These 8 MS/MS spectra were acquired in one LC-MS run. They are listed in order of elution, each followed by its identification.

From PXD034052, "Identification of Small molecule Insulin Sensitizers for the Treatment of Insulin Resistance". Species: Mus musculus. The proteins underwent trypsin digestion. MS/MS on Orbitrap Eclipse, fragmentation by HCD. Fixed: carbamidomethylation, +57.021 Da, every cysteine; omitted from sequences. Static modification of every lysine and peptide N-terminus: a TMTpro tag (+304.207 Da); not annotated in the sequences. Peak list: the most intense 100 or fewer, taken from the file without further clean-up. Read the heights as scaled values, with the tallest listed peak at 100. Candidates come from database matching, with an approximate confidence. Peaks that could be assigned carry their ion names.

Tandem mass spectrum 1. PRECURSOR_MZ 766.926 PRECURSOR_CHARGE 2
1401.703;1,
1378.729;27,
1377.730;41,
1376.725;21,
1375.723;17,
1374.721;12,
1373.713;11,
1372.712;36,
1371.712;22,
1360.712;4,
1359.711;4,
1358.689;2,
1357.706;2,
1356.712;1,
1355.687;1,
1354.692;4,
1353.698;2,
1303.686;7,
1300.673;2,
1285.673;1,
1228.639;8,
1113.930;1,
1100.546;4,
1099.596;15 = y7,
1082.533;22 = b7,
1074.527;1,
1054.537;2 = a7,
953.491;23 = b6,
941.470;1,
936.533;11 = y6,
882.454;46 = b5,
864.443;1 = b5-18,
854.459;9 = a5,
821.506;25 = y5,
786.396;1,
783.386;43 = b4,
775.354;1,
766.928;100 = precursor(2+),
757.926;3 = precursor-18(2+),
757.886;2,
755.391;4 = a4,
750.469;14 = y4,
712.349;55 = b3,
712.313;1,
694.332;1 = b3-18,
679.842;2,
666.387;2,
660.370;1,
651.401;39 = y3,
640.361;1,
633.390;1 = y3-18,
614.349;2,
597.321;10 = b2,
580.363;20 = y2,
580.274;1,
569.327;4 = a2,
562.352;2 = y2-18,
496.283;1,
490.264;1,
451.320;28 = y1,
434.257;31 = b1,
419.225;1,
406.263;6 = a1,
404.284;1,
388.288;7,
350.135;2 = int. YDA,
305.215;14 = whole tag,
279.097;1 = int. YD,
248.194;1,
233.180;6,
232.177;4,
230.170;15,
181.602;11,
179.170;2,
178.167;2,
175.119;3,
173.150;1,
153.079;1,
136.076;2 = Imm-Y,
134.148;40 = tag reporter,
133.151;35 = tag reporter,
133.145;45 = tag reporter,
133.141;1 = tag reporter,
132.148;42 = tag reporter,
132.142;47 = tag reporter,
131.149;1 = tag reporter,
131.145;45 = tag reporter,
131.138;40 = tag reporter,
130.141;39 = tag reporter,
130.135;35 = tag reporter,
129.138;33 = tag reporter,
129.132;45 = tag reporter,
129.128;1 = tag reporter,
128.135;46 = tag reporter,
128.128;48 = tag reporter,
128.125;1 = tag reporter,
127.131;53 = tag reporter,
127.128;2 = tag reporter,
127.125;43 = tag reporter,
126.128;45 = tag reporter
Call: EYDAVAEK (very high)
Share of listed intensity explained: 80% | Source protein: Structural maintenance of chromosomes protein 4 (Smc4, Q8CG47) | Position in protein: 867-874 | Order not fixed by the main ion series: none

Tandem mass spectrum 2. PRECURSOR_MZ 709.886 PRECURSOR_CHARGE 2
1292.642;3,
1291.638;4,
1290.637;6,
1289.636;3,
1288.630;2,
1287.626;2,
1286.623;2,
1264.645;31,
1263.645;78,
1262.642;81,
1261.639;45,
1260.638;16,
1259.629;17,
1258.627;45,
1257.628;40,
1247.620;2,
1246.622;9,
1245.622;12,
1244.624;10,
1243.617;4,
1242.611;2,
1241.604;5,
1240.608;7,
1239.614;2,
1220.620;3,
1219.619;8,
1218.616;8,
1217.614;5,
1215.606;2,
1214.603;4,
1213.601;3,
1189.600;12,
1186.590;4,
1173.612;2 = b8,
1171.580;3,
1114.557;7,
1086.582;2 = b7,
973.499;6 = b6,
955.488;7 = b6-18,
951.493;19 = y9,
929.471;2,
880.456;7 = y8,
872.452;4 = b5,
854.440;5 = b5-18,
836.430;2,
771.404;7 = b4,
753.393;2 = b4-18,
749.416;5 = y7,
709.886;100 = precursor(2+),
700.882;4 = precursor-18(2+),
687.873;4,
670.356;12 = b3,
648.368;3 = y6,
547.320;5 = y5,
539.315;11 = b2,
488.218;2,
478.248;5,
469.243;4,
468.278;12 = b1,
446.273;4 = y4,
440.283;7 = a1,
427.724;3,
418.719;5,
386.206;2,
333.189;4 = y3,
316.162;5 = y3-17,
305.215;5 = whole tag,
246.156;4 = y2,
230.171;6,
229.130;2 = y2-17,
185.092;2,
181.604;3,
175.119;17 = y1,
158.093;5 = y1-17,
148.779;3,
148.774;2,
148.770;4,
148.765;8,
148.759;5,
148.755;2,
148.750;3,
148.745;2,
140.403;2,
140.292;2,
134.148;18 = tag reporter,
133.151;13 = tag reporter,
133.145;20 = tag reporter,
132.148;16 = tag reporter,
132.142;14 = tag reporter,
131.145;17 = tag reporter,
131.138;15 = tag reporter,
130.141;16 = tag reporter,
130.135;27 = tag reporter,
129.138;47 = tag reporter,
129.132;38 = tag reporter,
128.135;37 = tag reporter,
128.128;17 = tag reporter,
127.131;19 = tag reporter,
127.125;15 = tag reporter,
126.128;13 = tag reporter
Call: YAMTTTLSAR (very high)
Share of listed intensity explained: 52% | Source protein: MYG1 exonuclease (Myg1, Q9JK81) | Position in protein: 188-197 | Order not fixed by the main ion series: none

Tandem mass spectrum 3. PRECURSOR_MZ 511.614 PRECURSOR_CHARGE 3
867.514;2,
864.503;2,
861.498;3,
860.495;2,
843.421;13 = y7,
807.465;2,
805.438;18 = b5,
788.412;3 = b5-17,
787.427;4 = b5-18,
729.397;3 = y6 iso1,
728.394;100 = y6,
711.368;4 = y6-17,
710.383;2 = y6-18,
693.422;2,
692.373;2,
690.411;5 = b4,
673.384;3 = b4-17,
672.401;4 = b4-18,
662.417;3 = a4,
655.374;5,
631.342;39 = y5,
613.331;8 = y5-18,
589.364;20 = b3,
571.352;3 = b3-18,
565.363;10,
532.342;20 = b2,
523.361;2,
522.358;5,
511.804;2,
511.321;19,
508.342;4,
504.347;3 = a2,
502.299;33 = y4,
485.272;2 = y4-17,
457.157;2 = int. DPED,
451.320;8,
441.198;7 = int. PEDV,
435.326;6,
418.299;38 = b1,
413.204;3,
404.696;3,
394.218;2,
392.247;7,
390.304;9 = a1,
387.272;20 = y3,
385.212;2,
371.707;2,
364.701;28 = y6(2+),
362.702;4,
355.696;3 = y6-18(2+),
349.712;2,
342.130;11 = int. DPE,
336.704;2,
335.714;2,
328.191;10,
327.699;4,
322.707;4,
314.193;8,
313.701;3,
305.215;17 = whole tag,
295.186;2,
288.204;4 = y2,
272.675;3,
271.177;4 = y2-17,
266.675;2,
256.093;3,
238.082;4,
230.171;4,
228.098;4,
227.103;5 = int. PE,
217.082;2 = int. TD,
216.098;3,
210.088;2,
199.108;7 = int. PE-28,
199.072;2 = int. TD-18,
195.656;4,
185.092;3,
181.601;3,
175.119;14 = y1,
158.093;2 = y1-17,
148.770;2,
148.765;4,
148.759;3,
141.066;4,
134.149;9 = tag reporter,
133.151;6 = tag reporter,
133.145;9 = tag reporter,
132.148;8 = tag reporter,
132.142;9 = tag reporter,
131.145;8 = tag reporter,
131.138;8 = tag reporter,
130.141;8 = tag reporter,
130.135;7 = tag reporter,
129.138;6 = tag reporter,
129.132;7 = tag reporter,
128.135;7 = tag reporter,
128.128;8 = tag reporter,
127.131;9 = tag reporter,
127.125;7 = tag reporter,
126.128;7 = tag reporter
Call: LNGTDPEDVIR (very high)
Share of listed intensity explained: 76% | Order not fixed by the main ion series: none

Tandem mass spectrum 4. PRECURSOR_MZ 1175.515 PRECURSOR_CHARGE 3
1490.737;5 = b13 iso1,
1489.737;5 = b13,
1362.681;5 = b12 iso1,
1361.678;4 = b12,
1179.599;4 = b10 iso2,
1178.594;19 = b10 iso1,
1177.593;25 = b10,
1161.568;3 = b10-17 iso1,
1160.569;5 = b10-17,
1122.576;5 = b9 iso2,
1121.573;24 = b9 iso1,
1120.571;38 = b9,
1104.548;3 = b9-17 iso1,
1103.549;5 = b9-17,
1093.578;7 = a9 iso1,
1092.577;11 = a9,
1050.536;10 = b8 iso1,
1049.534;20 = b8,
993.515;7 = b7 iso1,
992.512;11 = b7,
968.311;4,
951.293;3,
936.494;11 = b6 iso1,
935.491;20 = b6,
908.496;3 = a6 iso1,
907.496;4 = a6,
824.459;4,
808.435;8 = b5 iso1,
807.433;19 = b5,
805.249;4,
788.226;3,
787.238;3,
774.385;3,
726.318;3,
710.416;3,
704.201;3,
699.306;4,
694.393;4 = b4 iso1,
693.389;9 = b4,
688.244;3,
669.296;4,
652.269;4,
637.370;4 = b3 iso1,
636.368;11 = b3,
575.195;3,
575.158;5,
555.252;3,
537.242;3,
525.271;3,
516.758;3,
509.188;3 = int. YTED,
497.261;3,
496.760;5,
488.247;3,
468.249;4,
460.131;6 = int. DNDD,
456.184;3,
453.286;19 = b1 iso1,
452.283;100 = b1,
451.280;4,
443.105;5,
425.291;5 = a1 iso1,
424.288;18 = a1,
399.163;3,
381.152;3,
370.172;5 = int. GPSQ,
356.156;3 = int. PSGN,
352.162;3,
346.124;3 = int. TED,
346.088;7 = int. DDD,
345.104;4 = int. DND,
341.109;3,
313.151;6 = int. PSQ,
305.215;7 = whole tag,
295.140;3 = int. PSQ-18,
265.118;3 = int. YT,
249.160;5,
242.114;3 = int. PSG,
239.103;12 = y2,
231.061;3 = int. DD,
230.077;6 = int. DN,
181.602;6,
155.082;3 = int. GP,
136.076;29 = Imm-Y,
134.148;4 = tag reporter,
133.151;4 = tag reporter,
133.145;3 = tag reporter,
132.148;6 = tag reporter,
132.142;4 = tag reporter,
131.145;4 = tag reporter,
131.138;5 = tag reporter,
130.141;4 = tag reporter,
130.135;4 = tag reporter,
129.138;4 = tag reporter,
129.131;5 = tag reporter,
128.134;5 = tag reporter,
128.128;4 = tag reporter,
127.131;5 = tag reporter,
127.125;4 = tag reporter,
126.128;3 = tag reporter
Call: FPSGNQGGAGPSQGSGGGTGGSVYTEDNDDDLYG (high)
Share of listed intensity explained: 85% | Source protein: Transitional endoplasmic reticulum ATPase (Vcp, Q01853) | Position in protein: 773-806 | Order not fixed by the main ion series: P2-S3, P11-S12, G14-L32, Y33-G34

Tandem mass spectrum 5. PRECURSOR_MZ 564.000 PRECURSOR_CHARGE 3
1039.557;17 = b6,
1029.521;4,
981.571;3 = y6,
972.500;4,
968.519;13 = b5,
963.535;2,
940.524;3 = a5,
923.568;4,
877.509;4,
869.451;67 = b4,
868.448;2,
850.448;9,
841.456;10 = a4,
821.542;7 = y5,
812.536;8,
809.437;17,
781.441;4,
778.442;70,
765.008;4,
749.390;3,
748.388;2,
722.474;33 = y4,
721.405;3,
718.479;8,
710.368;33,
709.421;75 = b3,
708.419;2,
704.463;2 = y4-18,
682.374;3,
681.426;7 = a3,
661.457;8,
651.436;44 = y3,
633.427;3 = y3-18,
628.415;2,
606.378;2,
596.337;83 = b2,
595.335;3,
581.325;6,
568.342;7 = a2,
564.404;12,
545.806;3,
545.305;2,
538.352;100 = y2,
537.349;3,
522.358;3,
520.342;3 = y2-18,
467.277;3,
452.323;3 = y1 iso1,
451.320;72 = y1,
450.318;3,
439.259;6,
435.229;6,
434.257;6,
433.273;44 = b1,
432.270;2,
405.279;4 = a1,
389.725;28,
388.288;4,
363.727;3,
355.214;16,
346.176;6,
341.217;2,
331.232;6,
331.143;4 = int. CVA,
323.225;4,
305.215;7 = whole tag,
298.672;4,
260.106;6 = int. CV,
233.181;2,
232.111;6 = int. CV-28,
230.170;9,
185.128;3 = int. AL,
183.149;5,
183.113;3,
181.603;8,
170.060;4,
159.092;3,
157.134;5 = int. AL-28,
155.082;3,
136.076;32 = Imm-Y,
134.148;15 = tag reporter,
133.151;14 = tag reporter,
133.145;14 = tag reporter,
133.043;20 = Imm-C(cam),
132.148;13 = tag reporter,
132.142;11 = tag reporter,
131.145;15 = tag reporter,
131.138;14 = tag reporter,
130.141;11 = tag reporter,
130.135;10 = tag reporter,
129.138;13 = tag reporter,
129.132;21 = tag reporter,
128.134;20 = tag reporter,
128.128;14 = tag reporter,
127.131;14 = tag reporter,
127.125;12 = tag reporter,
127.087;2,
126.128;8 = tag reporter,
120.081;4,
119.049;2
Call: QYLCVALSK (very high)
Share of listed intensity explained: 71% | Order not fixed by the main ion series: none

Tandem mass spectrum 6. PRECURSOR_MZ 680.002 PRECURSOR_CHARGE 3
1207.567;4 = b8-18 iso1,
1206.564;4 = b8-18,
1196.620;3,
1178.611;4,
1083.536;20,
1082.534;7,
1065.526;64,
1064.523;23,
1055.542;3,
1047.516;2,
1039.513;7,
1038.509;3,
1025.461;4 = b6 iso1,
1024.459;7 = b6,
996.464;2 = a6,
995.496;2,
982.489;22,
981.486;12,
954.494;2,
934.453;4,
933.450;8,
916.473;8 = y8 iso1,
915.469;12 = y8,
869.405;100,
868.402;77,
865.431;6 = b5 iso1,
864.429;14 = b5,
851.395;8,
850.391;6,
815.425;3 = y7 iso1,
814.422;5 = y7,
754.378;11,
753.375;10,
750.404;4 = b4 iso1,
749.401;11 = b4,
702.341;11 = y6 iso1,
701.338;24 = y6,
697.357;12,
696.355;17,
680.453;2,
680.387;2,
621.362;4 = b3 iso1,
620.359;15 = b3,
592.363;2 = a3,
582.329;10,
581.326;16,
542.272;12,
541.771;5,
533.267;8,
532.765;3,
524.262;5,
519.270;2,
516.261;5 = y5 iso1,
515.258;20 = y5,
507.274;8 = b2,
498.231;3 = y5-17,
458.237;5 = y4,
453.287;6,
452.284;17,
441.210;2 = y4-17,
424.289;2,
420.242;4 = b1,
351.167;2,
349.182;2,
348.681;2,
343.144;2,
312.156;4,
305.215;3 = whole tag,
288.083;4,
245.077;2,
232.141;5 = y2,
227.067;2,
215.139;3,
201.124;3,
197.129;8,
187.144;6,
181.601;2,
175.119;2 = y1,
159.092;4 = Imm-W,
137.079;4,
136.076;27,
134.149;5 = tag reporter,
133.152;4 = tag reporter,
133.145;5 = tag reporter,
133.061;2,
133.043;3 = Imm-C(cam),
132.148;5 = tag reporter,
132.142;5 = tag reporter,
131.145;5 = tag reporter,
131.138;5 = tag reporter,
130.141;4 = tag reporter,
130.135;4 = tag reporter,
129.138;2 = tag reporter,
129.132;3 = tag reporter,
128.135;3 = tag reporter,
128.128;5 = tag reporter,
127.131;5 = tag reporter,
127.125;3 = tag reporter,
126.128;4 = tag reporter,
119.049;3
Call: DSLEDCVTIWGPEGR (very high)
Share of listed intensity explained: 31% | Source protein: C-type mannose receptor 2 (Mrc2, Q64449) | Position in protein: 475-489 | Order not fixed by the main ion series: P12-E13

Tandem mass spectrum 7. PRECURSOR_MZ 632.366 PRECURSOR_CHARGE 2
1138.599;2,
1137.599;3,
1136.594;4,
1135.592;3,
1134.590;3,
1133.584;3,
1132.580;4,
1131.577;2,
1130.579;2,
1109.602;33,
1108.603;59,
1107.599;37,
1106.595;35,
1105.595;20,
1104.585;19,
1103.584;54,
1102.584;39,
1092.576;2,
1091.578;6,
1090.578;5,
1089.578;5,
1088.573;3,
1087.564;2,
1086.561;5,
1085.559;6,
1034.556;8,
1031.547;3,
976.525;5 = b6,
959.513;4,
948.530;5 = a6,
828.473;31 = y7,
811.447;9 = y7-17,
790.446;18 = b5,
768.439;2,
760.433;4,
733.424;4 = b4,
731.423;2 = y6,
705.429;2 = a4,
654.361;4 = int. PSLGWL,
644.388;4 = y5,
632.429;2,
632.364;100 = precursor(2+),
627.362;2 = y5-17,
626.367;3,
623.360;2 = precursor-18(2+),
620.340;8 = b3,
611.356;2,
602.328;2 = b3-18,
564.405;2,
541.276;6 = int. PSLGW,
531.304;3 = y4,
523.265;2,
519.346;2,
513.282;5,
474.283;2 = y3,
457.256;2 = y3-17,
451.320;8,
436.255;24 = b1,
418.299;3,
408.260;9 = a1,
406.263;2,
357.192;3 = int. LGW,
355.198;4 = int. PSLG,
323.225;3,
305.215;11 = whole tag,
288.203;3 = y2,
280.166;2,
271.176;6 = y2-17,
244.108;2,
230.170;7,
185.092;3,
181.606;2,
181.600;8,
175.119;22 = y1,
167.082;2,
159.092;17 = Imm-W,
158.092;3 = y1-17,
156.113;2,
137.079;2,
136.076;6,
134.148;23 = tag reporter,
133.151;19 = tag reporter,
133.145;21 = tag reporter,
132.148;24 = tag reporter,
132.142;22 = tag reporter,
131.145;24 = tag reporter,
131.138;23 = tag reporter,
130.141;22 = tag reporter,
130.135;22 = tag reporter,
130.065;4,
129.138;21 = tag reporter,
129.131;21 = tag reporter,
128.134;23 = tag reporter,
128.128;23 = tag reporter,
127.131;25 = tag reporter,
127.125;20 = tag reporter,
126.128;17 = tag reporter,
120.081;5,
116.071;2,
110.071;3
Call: MPSLGWLR (very high)
Share of listed intensity explained: 59% | Source protein: BCL2/adenovirus E1B 19 kDa protein-interacting protein 2 (Bnip2, O54940) | Position in protein: 220-227 | Order not fixed by the main ion series: none

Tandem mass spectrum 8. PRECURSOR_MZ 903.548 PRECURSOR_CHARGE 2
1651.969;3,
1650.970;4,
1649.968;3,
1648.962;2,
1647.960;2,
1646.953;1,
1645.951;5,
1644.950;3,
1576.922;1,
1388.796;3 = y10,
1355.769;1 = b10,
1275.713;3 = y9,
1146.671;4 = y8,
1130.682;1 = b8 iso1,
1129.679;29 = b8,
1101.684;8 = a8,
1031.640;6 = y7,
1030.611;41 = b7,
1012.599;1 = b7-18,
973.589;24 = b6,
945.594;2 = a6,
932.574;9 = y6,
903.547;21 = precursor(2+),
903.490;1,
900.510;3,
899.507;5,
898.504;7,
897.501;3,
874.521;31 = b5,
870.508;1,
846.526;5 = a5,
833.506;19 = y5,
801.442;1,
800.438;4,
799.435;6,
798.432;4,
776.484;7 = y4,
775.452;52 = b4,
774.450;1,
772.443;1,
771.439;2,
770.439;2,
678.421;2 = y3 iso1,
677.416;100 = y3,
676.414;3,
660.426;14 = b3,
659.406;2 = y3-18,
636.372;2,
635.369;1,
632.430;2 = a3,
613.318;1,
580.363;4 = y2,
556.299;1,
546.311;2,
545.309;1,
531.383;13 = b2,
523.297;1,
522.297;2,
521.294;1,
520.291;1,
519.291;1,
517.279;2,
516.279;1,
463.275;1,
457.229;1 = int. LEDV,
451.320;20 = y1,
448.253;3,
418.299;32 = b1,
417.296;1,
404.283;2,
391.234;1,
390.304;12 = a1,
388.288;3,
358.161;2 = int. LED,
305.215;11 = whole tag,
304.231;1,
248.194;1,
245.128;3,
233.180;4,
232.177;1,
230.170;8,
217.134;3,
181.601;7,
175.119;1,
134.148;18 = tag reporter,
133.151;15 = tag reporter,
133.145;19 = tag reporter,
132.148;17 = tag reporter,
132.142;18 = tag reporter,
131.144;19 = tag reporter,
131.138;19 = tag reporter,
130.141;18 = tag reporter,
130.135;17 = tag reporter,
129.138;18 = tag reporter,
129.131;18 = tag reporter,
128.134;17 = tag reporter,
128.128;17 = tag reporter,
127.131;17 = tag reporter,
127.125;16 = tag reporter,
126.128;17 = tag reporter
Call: ILEDVVGVPEK (very high)
Share of listed intensity explained: 85% | Source protein: Targeting protein for Xklp2 (Tpx2, A2APB8) | Position in protein: 466-476 | Order not fixed by the main ion series: none